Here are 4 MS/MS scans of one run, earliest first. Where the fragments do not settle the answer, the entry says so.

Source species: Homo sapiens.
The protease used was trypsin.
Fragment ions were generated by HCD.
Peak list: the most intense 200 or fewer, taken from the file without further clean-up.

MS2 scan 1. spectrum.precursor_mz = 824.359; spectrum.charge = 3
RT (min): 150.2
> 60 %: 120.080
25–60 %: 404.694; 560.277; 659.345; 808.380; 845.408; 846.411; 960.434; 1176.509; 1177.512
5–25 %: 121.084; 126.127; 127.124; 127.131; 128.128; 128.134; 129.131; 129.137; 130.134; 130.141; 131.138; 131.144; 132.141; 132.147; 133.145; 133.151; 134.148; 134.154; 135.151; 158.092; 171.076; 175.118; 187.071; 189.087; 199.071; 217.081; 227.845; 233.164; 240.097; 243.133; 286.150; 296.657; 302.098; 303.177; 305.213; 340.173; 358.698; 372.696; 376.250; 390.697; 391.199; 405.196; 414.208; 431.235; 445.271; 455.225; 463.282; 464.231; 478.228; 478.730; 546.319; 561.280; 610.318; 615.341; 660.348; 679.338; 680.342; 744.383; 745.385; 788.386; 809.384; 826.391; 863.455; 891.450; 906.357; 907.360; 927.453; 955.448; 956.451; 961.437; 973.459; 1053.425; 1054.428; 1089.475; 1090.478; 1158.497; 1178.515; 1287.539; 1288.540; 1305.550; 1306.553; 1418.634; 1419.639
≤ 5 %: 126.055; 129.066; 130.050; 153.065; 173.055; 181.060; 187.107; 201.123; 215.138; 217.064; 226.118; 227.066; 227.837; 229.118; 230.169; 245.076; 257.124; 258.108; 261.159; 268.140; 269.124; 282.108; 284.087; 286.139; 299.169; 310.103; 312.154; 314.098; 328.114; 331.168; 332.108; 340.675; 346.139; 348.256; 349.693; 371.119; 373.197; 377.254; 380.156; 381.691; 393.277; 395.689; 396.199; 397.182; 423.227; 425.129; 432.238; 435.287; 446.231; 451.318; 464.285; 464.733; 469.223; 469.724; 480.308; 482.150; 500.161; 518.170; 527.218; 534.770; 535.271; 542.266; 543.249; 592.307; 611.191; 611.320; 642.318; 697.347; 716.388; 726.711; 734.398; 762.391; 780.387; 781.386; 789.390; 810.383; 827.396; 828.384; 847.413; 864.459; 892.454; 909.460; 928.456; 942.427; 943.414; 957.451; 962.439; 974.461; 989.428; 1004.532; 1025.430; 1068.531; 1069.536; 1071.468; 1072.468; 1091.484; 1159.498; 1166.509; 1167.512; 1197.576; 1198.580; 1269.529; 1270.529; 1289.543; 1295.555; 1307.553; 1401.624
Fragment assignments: y1+ 175.118, y2+ 303.177, y3+ 431.235, y4+ 560.277, y5+ 659.345, y6+ 788.386, y7+ 845.408, y8+ 960.434, y9+ 1089.475, y10+ 1176.509, y11+ 1305.550, y12+ 1418.634, b1+ 376.250, b2+ 463.282, b3+ 610.318, b5+ 906.357, b6+ 1053.425, b7+ 1166.509, b8+ 1295.555, y1-NH3+ 158.092, y2-NH3+ 286.150, y3-NH3+ 414.208, y4-H2O+ 542.266, y4-NH3+ 543.249, y5-NH3+ 642.318, y7-NH3+ 828.384, y8-H2O+ 942.427, y8-NH3+ 943.414, y9-H2O+ 1071.468, y10-H2O+ 1158.497, y11-H2O+ 1287.539, b2-H2O+ 445.271, b3-CH4SO+ 546.319, b3-H2O+ 592.307, b4-H3PO4+ 679.338, b5-H3PO4+ 808.380, b6-H3PO4+ 955.448, b6-CH4SO+ 989.428, b7-H3PO4+ 1068.531, b8-H3PO4+ 1197.576, a1+ 348.256, a2+ 435.287, a6+ 1025.430, int DG 173.055, int GE 187.071, int ES-CO 189.087, int ES-H2O 199.071, int EV-CO 201.123, int LE-CO 215.138, int ES 217.081, int ED-H2O 227.066, int EV 229.118, int FL-CO 233.164, int EQ-H2O 240.097, int LE 243.133, int ED 245.076, int QQ 257.124, int EQ 258.108, int FL 261.159, int EDG-H2O 284.087, int GEV 286.139, int EDG 302.098, int SED-H2O 314.098, int SED 332.108, imm(F) 120.080, whole tag 305.213, reporter 126.127, reporter 127.124, reporter 127.131, reporter 128.128, reporter 128.134, reporter 129.131, reporter 129.137, reporter 130.134, reporter 130.141, reporter 131.138, reporter 131.144, reporter 132.141, reporter 132.147, reporter 133.145, reporter 133.151, reporter 134.148, reporter 134.154, reporter 135.151, imm(F) isotope 121.084, b1+ isotope 377.254, y3+ isotope 432.238, b2+ isotope 464.285, y4+ isotope 561.280, b3+ isotope 611.320, y5+ isotope 660.348, b4-H3PO4+ isotope 680.342, y6+ isotope 789.390, b5-H3PO4+ isotope 809.384, b5-H3PO4+ 2nd isotope 810.383, y7+ isotope 846.411, y7+ 2nd isotope 847.413, b5+ isotope 907.360, b6-H3PO4+ isotope 956.451, b6-H3PO4+ 2nd isotope 957.451, y8+ isotope 961.437, y8+ 2nd isotope 962.439, b6+ isotope 1054.428, b7-H3PO4+ isotope 1069.536, y9-H2O+ isotope 1072.468, y9+ isotope 1090.478, y9+ 2nd isotope 1091.484, y10-H2O+ isotope 1159.498, b7+ isotope 1167.512, y10+ isotope 1177.512, y10+ 2nd isotope 1178.515, b8-H3PO4+ isotope 1198.580, y11-H2O+ isotope 1288.540, y11-H2O+ 2nd isotope 1289.543, y11+ isotope 1306.553, y11+ 2nd isotope 1307.553, y12+ isotope 1419.639
Peptide matches:
1. (tmtpro)-ASM(ox)S(ph)EFLESEDGEVEQQR, confident
Protein match: Polycomb protein SUZ12 (SUZ12, Q15022)

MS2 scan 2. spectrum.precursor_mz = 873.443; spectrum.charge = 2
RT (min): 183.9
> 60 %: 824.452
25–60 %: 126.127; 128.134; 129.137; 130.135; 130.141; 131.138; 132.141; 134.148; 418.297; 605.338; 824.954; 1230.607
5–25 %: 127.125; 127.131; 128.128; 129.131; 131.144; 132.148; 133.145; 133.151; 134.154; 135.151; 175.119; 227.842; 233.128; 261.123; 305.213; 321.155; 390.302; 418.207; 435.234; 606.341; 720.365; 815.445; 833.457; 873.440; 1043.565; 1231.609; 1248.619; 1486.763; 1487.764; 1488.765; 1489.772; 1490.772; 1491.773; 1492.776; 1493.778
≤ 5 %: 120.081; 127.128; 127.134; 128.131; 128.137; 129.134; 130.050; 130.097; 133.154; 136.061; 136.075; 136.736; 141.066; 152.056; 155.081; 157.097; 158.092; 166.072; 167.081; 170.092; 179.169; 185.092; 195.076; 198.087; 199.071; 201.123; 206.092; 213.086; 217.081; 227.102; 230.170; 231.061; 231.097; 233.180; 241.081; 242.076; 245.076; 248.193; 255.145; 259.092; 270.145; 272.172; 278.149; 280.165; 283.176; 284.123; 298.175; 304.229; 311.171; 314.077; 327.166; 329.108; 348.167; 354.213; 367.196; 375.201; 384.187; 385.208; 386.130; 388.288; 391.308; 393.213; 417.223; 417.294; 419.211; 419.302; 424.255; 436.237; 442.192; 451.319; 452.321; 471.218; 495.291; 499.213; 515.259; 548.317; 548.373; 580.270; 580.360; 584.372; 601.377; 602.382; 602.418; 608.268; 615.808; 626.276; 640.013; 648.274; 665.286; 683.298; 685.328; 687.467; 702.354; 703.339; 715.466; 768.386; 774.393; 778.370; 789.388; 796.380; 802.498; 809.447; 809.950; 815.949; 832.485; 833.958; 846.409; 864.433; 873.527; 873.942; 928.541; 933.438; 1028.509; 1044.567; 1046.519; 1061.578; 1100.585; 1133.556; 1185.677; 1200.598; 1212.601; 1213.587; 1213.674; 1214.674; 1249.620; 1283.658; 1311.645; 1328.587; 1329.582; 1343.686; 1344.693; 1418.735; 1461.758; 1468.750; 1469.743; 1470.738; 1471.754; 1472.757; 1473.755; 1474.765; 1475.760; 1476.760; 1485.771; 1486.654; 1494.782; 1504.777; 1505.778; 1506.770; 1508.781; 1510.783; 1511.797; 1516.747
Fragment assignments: y1+ 175.119, y3+ 435.234, y4+ 548.317, y5+ 605.338, y6+ 720.365, y12+ 1328.587, b1+ 418.297, b3+ 602.382, b4+ 715.466, b5+ 802.498, b10+ 1311.645, y1-NH3+ 158.092, y2-NH3+ 321.155, y3-H2O+ 417.223, y3-NH3+ 418.207, y6-H2O+ 702.354, y6-NH3+ 703.339, y7-H3PO4+ 789.388, y8-H3PO4+ 846.409, y9-H3PO4+ 933.438, y10-H3PO4+ 1046.519, y11-H3PO4+ 1133.556, y12-H3PO4+ 1230.607, y12-H3PO4++ 615.808, b3-H2O+ 584.372, b7-H3PO4+ 928.541, b8-H3PO4+ 1043.565, b9-H3PO4+ 1100.585, b10-H3PO4+ 1213.674, a1+ 390.302, a4+ 687.467, a10+ 1283.658, precursor-H3PO4++ 824.452, precursor-H2O++ 864.433, precursor++ 873.440, int PS-CO 157.097, int PS-H2O 167.081, int PS 185.092, int SL 201.123, int PY-CO 233.128, int PY 261.123, int PSL-H2O 280.165, int PSL 298.175, int PSLS 385.208, imm(Y) 136.075, whole tag 305.213, reporter 126.127, reporter 127.125, reporter 127.128, reporter 127.131, reporter 127.134, reporter 128.128, reporter 128.131, reporter 128.134, reporter 128.137, reporter 129.131, reporter 129.134, reporter 129.137, reporter 130.135, reporter 130.141, reporter 131.138, reporter 131.144, reporter 132.141, reporter 132.148, reporter 133.145, reporter 133.151, reporter 133.154, reporter 134.148, reporter 134.154, reporter 135.151, a1+ isotope 391.308, y3-NH3+ isotope 419.211, b1+ isotope 419.302, y3+ isotope 436.237, y5+ isotope 606.341, precursor-H3PO4++ isotope 824.954, precursor++ isotope 873.942, b8-H3PO4+ isotope 1044.567, b10-H3PO4+ isotope 1214.674, y12-H3PO4+ isotope 1231.609, y12+ isotope 1329.582
Peptide matches:
1. (tmtpro)-LPSLSGS(ph)DGIPYR, fairly confident
2. (tmtpro)-LPSLS(ph)GSDGIPYR, doubtful
Protein match: Ephrin type-A receptor 1 (EPHA1, P21709)

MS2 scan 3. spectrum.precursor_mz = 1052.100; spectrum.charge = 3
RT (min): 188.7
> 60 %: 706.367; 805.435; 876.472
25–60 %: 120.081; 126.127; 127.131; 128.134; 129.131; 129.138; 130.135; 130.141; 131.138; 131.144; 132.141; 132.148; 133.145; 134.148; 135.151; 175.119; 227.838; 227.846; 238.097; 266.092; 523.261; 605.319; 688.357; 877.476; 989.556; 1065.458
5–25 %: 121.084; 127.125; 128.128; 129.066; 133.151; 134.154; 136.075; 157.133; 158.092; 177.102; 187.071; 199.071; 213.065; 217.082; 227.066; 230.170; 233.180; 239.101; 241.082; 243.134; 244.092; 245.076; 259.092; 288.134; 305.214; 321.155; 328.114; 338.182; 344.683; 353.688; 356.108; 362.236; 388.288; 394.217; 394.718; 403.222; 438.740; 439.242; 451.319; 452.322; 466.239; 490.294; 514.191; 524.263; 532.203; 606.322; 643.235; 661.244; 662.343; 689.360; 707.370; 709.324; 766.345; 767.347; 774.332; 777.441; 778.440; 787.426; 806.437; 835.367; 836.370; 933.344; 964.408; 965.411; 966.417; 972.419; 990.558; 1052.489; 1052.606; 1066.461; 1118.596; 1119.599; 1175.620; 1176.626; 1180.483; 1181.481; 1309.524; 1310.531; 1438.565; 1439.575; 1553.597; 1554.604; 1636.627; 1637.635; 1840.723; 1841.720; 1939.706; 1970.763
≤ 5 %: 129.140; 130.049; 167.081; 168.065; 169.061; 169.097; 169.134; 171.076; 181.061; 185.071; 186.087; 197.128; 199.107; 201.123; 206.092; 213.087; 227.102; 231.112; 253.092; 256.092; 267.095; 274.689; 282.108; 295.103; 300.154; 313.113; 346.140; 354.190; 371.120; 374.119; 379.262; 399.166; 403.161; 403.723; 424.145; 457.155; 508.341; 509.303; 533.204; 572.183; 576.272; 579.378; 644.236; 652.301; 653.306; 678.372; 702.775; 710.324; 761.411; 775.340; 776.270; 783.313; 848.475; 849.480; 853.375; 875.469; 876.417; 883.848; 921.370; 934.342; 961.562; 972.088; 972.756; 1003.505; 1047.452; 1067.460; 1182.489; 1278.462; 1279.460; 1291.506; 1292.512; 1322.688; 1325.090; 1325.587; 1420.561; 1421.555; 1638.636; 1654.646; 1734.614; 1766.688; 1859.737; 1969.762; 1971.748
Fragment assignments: y1+ 175.119, y2+ 338.182, y3+ 466.239, y4+ 523.261, y5+ 652.301, y6+ 709.324, y7+ 766.345, y8+ 933.344, y11+ 1278.462, b1+ 362.236, b2+ 490.294, b3+ 605.319, b4+ 706.367, b5+ 805.435, b6+ 876.472, b7+ 989.556, b8+ 1118.596, b9+ 1175.620, b10+ 1322.688, y1-NH3+ 158.092, y2-NH3+ 321.155, y8-H3PO4+ 835.367, y9-H3PO4+ 964.408, y10-H3PO4+ 1065.458, y11-H3PO4+ 1180.483, y12-H3PO4+ 1309.524, y13-H3PO4+ 1438.565, y14-H3PO4+ 1553.597, y15-H3PO4+ 1734.614, b4-H2O+ 688.357, b5-H2O+ 787.426, a4+ 678.372, a5+ 777.441, a6+ 848.475, a7+ 961.562, int EG-H2O 169.061, int GQ 186.087, int EG 187.071, int DT-H2O 199.071, int TV 201.123, int DT 217.082, int DE-H2O 227.066, int EE-H2O 241.082, int IE 243.134, int QD 244.092, int DE 245.076, int EE 259.092, int IEG 300.154, int DEE-H2O 356.108, int DEE 374.119, imm(F) 120.081, imm(Y) 136.075, whole tag 305.214, reporter 126.127, reporter 127.125, reporter 127.131, reporter 128.128, reporter 128.134, reporter 129.131, reporter 129.138, reporter 129.140, reporter 130.135, reporter 130.141, reporter 131.138, reporter 131.144, reporter 132.141, reporter 132.148, reporter 133.145, reporter 133.151, reporter 134.148, reporter 134.154, reporter 135.151, imm(F) isotope 121.084, y4+ isotope 524.263, b3+ isotope 606.322, b4-H2O+ isotope 689.360, b4+ isotope 707.370, y6+ isotope 710.324, y7+ isotope 767.347, a5+ isotope 778.440, b5+ isotope 806.437, y8-H3PO4+ isotope 836.370, a6+ isotope 849.480, b6+ isotope 877.476, y8+ isotope 934.342, y9-H3PO4+ isotope 965.411, y9-H3PO4+ 2nd isotope 966.417, b7+ isotope 990.558, y10-H3PO4+ isotope 1066.461, y10-H3PO4+ 2nd isotope 1067.460, b8+ isotope 1119.599, b9+ isotope 1176.626, y11-H3PO4+ isotope 1181.481, y11-H3PO4+ 2nd isotope 1182.489, y11+ isotope 1279.460, y12-H3PO4+ isotope 1310.531, y13-H3PO4+ isotope 1439.575, y14-H3PO4+ isotope 1554.604
Peptide matches:
1. (tmtpro)-GQDTVAIEGFT(ph)DEEDTES(ph)GGEGQYR, confident
Protein match: Glutamine and serine-rich protein 1 (QSER1, Q2KHR3)

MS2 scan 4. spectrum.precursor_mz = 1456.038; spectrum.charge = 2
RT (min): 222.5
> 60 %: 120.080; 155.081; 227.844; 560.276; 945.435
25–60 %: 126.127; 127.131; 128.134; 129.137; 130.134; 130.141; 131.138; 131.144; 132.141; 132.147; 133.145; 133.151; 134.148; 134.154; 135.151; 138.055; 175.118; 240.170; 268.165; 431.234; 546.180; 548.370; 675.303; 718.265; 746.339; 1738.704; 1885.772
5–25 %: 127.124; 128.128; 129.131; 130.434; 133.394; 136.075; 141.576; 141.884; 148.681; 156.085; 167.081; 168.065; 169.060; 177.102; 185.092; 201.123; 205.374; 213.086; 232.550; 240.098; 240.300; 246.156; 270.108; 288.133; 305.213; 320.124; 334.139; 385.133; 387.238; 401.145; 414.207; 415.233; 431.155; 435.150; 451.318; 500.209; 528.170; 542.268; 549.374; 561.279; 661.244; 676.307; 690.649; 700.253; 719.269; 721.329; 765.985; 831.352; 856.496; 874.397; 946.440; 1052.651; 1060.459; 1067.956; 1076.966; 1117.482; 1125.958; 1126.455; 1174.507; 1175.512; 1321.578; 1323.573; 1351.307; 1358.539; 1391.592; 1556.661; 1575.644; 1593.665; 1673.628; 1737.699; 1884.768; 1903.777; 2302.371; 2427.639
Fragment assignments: y1+ 175.118, y2+ 246.156, y4+ 431.234, y5+ 560.276, y6+ 675.303, y7+ 746.339, y8+ 874.397, y9+ 945.435, y10+ 1060.459, y11+ 1117.482, y12+ 1174.507, y13+ 1321.578, b3+ 334.139, b6+ 661.244, b7+ 718.265, b8+ 831.352, y4-NH3+ 414.207, y5-H2O+ 542.268, b2-H2O+ 169.060, b4-H2O+ 431.155, b5-H2O+ 546.180, b7-H2O+ 700.253, int PG 155.081, int DP-CO 185.092, int DP 213.086, int PGI 268.165, int DPG 270.108, int GFD 320.124, int DDPG 385.133, int PGIF 415.233, int GFDD 435.150, imm(F) 120.080, imm(Y) 136.075, reporter 126.127, reporter 127.124, reporter 127.131, reporter 128.128, reporter 128.134, reporter 129.131, reporter 129.137, reporter 130.134, reporter 130.141, reporter 131.138, reporter 131.144, reporter 132.141, reporter 132.147, reporter 133.145, reporter 133.151, reporter 134.148, reporter 134.154, reporter 135.151, int PG isotope 156.085, y5+ isotope 561.279, y6+ isotope 676.307, b7+ isotope 719.269, y9+ isotope 946.440, y12+ isotope 1175.512
Peptide matches:
1. (ac)-SGFDDPGIFYS(ph)DS(ph)FGGDAQADEGQAR, tentative
2. (ac)-SGFDDPGIFY(ph)SDS(ph)FGGDAQADEGQAR, doubtful
3. (ac)-SGFDDPGIFY(ph)S(ph)DSFGGDAQADEGQAR, doubtful
Protein match: DNA replication licensing factor MCM5 (MCM5, P33992)